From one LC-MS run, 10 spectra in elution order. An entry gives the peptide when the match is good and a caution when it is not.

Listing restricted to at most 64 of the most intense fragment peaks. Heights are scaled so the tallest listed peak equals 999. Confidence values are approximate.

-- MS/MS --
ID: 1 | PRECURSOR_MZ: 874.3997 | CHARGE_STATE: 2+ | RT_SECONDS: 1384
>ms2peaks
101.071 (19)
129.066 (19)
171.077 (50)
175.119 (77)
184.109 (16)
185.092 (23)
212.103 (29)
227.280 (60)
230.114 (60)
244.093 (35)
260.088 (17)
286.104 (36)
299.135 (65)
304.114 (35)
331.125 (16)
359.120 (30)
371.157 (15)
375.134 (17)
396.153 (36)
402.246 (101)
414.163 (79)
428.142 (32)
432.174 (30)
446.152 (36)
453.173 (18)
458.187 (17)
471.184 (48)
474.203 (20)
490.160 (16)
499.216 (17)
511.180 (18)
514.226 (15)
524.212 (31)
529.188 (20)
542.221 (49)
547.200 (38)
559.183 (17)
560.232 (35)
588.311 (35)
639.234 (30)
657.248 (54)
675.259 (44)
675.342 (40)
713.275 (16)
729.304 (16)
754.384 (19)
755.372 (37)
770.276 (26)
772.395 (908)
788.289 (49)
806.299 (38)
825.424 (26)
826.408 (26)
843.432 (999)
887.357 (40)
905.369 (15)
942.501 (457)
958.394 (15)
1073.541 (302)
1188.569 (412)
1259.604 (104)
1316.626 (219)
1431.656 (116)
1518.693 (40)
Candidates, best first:
* GATSDGADMVAPSGEGAVR (confidence 99%)
Mods: none
Calculated monoisotopic mass: 1746.7843 Da
Matched peaks: y1 175.12, y4 402.25, y6 588.31, y7 675.34, y8 772.40, y9 843.43, y10 942.50, y11 1073.54, y12 1188.57, y13 1259.60, y14 1316.63, y15 1431.66, y16 1518.69, b2 129.07, b3 230.11, b5 432.17, b7 560.23, b8 675.26, b9 806.30, b10 905.37, y8-H2O 754.38, y8-NH3 755.37, y9-H2O 825.42, y9-NH3 826.41, b3-H2O 212.10, b4-H2O 299.14, b5-H2O 414.16, b6-H2O 471.18, b7-H2O 542.22, b8-H2O 657.25, b9-H2O 788.29, b10-H2O 887.36, b11-H2O 958.39, a2 101.07, internal PS 185.09, internal DGA 244.09, internal SDG 260.09, internal TSD-H2O 286.10, internal TSD 304.11, internal SDGA 331.13, internal DGAD 359.12, internal PSGE 371.16, internal GADM 375.13, internal PSGEGA 499.22

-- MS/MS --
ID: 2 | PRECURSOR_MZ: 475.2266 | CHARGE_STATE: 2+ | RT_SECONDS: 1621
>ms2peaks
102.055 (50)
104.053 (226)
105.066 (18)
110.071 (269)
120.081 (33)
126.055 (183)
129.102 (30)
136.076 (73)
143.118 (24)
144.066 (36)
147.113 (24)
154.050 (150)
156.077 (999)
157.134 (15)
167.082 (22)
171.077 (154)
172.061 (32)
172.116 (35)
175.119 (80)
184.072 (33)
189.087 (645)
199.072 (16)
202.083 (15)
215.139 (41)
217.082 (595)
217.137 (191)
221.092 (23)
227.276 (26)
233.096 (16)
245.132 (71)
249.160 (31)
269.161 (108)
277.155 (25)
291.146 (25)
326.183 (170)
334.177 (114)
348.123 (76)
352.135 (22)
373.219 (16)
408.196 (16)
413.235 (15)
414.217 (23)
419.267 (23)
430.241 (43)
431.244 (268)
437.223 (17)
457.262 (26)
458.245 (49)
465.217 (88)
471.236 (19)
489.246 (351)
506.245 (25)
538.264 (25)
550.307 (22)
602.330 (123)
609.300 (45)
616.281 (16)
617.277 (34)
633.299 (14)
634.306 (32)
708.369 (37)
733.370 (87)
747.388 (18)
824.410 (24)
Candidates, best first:
* SEMIYGIH (confidence 99%)
Mods: none
Calculated monoisotopic mass: 948.4375 Da
Matched peaks: y1 156.08, y2 269.16, y3 326.18, y4 489.25, y5 602.33, y6 733.37, b2 217.08, b3 348.12, y4-H2O 471.24, b2-H2O 199.07, a2 189.09, internal MI-CO 217.14, internal YG 221.09, internal MI 245.13, internal IY-CO 249.16, internal IY 277.16, internal IYG 334.18, internal MIY 408.20, internal MIYG 465.22, imm. E 102.06, imm. M 104.05, imm. H 110.07, imm. Y 136.08

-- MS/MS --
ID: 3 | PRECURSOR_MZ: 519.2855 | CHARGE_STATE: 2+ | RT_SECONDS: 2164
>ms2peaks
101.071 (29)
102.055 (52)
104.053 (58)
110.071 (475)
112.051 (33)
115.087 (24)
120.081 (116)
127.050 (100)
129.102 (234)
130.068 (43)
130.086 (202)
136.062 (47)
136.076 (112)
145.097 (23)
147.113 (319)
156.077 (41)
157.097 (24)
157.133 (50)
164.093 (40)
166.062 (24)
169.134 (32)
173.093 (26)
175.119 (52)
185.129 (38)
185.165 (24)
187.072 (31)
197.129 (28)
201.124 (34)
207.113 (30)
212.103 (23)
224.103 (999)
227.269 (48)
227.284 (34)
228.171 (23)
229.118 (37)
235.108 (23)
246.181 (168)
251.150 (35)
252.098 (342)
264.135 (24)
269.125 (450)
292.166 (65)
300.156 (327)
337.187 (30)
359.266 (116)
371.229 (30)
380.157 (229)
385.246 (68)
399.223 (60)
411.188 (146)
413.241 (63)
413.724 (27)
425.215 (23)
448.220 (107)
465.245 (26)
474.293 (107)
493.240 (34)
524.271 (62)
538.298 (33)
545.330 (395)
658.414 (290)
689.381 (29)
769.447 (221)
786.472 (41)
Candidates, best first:
* N[Ammonia-loss]GPQLADLVK (confidence 70%)
Matched peaks: y1 147.11, y2 246.18, y3 359.27, y4 474.29, y5 545.33, y6 658.41, y7 786.47, b3 252.10, b4 380.16, b5 493.24, y1-H2O 129.10, y1-NH3 130.09, y2-H2O 228.17, y7-NH3 769.45, a2 127.05, a3 224.10, a5 465.25, internal LA-CO 157.13, internal LA 185.13, internal AD 187.07, internal DL-CO 201.12, internal DL 229.12, internal LAD 300.16, internal ADLV 399.22, internal LADL 413.24, imm. Q 101.07

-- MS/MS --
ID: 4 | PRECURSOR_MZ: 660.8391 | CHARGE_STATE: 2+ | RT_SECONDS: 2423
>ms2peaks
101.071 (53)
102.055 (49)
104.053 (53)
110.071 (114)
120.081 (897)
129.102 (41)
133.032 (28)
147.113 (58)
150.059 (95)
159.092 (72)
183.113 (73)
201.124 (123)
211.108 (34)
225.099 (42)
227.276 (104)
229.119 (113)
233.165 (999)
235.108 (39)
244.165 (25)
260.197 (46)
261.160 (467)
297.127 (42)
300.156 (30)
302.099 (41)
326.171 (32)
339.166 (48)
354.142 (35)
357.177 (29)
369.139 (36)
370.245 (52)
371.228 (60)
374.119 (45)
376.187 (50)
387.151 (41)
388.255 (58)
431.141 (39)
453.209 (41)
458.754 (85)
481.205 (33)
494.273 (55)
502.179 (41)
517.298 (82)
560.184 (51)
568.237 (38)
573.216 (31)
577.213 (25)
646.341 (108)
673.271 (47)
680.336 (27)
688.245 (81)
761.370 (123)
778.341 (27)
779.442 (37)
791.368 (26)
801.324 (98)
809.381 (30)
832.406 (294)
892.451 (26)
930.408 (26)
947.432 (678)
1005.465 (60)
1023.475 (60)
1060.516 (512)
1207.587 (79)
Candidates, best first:
* LFIDADEEQIK (confidence 99%)
Mods: none
Calculated monoisotopic mass: 1319.6609 Da
Matched peaks: y1 147.11, y2 260.20, y3 388.26, y4 517.30, y5 646.34, y6 761.37, y7 832.41, y8 947.43, y9 1060.52, y10 1207.59, b2 261.16, y1-H2O 129.10, y3-H2O 370.25, y3-NH3 371.23, y8-NH3 930.41, a2 233.17, internal ID-CO 201.12, internal ID 229.12, internal IDA 300.16, internal DAD 302.10, internal EEQ-H2O 369.14, internal DEE 374.12, internal FID 376.19, internal EEQ 387.15, internal DADE 431.14, internal DEEQ 502.18, imm. Q 101.07, imm. E 102.06, imm. F 120.08

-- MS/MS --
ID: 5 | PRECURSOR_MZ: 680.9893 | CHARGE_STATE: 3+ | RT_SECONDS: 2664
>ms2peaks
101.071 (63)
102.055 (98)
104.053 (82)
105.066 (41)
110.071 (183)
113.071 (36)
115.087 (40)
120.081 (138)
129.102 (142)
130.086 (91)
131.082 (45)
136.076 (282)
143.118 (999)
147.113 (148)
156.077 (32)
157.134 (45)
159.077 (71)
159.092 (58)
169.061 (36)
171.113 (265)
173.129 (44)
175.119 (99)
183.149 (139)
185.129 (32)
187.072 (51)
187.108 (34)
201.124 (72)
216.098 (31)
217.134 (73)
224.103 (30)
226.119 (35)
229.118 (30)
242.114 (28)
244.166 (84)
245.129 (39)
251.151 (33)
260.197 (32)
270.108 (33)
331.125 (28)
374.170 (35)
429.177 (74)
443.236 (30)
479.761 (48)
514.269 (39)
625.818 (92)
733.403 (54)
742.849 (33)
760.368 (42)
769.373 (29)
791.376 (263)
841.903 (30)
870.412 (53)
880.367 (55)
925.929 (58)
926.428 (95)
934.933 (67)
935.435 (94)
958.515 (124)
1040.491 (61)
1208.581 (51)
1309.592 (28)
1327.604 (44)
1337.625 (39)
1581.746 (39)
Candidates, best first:
* QTFNSSEMSAPQMQSVLR (confidence 45%)
Matched peaks: y1 175.12, y6 733.40, y8 958.52, y8^2 479.76, a1 101.07, imm. E 102.06, imm. M 104.05, imm. F 120.08

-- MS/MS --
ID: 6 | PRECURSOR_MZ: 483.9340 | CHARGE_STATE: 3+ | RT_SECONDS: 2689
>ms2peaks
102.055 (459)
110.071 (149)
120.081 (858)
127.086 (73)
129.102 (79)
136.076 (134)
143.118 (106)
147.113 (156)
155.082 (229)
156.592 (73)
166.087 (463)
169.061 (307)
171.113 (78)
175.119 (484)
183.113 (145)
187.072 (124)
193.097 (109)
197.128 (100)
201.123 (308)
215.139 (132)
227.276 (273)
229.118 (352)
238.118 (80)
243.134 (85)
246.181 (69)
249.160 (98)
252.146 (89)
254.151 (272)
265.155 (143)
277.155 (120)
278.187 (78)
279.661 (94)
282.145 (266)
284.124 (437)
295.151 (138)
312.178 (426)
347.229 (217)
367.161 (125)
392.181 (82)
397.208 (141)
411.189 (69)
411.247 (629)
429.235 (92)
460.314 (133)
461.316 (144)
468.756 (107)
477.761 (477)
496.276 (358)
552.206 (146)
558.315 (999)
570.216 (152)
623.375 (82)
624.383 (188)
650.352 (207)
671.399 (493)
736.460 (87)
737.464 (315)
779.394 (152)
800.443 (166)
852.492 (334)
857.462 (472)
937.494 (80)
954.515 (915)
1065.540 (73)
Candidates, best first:
* LTGLE[Dehydrated]PGELFVHR (confidence 80%)
* LT[Dehydrated]GLEPGELFVHR (confidence 5%)
Same sequence; the site is what is uncertain.
Matched peaks (best match): y1 175.12, y2 312.18, y2^2 156.59, y3 411.25, y4 558.32, y4^2 279.66, y5 671.40, y6 800.44, y7 857.46, y7^2 429.24, y8 954.52, y8^2 477.76, y9 1065.54, b2 215.14, b5 496.28, b7 650.35, b8 779.39, y2-NH3 295.15, y8-NH3 937.49, y8-H2O^2 468.76, b2-H2O 197.13, b3-H2O 254.15, internal PG-CO 127.09, internal GL-CO 143.12, internal PG 155.08, internal GE-H2O 169.06, internal GL 171.11, internal GE 187.07, internal EL 243.13, internal GLE[Dehydrated] 282.15, internal PGE 284.12, internal PGEL 397.21, imm. E 102.06, imm. H 110.07, imm. F 120.08

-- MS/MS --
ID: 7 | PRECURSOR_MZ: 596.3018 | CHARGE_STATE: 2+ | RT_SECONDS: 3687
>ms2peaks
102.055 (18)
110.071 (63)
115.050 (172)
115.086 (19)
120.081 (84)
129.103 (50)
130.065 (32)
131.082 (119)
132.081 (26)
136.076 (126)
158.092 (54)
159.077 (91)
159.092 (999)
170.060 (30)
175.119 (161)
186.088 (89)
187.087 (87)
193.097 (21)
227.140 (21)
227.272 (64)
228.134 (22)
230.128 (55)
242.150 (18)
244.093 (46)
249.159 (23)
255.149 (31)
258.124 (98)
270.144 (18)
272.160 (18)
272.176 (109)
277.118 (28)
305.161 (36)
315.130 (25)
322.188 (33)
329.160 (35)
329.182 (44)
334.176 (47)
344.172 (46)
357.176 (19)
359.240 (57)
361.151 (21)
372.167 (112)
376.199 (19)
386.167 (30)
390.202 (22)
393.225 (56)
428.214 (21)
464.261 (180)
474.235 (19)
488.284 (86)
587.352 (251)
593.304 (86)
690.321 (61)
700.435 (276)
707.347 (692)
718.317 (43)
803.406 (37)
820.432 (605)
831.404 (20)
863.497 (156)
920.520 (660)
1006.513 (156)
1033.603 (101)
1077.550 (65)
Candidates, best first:
* [Carbamyl]-AAWINEAAFR (confidence 90%)
Mods: carbamylation on the N-terminus
Calculated monoisotopic mass: 1190.5833 Da
Matched peaks: y1 175.12, y2 322.19, y3 393.23, y4 464.26, y5 593.30, y6 707.35, y7 820.43, y8 1006.51, y9 1077.55, b1 115.05, b2 186.09, b3 372.17, y2-NH3 305.16, y3-NH3 376.20, y6-NH3 690.32, y7-NH3 803.41, a2 158.09, a3 344.17, internal IN 228.13, internal AW-CO 230.13, internal NE 244.09, internal AW 258.12, internal NEA 315.13, internal INE 357.18, internal NEAA 386.17, internal INEA 428.21, imm. E 102.06, imm. F 120.08, imm. W 159.09

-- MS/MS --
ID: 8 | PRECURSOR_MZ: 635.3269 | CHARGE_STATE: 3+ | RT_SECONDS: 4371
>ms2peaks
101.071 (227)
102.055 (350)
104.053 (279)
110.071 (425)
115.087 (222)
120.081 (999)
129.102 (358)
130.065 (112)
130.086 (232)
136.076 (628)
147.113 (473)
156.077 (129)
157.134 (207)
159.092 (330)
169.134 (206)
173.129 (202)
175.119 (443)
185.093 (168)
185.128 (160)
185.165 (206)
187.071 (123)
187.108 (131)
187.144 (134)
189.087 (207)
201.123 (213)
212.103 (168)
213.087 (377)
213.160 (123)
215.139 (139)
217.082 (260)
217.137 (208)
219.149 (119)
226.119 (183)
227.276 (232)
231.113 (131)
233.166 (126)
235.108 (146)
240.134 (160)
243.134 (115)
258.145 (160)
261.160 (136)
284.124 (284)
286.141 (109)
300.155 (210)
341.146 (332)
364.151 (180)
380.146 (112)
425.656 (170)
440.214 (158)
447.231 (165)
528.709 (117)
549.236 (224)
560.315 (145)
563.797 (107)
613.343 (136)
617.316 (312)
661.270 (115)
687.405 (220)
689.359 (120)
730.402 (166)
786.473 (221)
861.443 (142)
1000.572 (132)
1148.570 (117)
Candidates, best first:
* SEYAEVPQDVVDAVLAAK (confidence 90%)
Mods: none
Calculated monoisotopic mass: 1902.9575 Da
Matched peaks: y1 147.11, y7 687.41, y8 786.47, y10 1000.57, y12^2 613.34, b2 217.08, b3 380.15, y1-H2O 129.10, y1-NH3 130.09, y2-NH3 201.12, a2 189.09, internal VDA 286.14, internal AEV 300.16, internal PQD 341.15, internal EYA 364.15, internal VPQD 440.21, imm. Q 101.07, imm. E 102.06, imm. Y 136.08

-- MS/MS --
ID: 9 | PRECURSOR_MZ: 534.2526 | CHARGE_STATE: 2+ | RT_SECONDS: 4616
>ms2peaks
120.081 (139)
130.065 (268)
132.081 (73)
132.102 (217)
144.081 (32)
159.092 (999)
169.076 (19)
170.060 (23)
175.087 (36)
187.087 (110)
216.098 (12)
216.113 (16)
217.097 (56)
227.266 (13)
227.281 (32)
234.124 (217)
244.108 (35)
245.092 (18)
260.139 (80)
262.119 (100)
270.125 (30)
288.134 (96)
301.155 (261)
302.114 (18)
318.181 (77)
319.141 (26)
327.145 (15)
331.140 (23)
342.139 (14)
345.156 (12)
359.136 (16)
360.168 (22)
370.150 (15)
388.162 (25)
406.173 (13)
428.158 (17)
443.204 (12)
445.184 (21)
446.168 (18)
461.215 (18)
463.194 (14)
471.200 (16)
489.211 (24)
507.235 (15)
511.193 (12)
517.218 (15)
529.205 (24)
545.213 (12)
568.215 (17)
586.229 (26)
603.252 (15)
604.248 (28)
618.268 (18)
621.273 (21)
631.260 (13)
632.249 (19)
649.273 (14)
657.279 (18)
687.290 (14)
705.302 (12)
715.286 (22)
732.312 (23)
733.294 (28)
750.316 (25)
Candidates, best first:
* NFGSGWTWL (confidence 99%)
Mods: none
Calculated monoisotopic mass: 1066.4872 Da
Matched peaks: y1 132.10, y2 318.18, b2 262.12, b3 319.14, b4 406.17, b5 463.19, b6 649.27, b7 750.32, b2-H2O 244.11, b2-NH3 245.09, b3-NH3 302.11, b4-H2O 388.16, b5-H2O 445.18, b5-NH3 446.17, b6-H2O 631.26, b6-NH3 632.25, b7-H2O 732.31, b7-NH3 733.29, a2 234.12, internal WT-CO 260.14, internal WT-H2O 270.13, internal WT 288.13, internal GWT-H2O 327.15, internal SGW 331.14, internal GWT 345.16, imm. F 120.08, imm. W 159.09

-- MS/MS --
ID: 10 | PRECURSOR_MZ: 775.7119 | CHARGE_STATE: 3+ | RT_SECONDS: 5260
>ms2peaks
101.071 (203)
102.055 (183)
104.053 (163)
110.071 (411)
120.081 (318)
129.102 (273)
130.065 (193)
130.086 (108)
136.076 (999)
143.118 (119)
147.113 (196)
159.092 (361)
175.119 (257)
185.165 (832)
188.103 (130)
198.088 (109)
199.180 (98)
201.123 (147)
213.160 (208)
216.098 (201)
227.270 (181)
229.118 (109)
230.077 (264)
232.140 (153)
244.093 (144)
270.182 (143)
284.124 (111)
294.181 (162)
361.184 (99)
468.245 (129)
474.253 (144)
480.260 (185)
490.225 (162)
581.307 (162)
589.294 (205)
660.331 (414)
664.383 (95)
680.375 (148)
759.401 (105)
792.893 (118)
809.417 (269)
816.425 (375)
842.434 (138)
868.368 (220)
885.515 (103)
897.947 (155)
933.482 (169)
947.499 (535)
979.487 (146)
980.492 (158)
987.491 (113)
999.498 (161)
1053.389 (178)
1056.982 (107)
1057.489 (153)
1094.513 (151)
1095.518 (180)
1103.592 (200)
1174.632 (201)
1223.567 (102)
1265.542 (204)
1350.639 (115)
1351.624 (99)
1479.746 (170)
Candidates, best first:
* VIGMENAMPWNLPADLAWFK and a sodium ion in place of a proton (+21.982 Da), position not fixed by the fragments (confidence 90%)
Matched peaks: y1 147.11, y2 294.18, y3 480.26, y5 664.38, y8 947.50, y8^2 474.25, y10 1174.63, y18^2 1056.98, b2 213.16, b3 270.18, b8 868.37, b11 1265.54, y1-H2O 129.10, y1-NH3 130.09, a2 185.17, internal PAD 284.12, internal PADLA 468.25, imm. M 104.05, imm. F 120.08, imm. W 159.09, y18^2 13C 1057.49

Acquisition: Digestion protease: trypsin. Acquired with HCD fragmentation.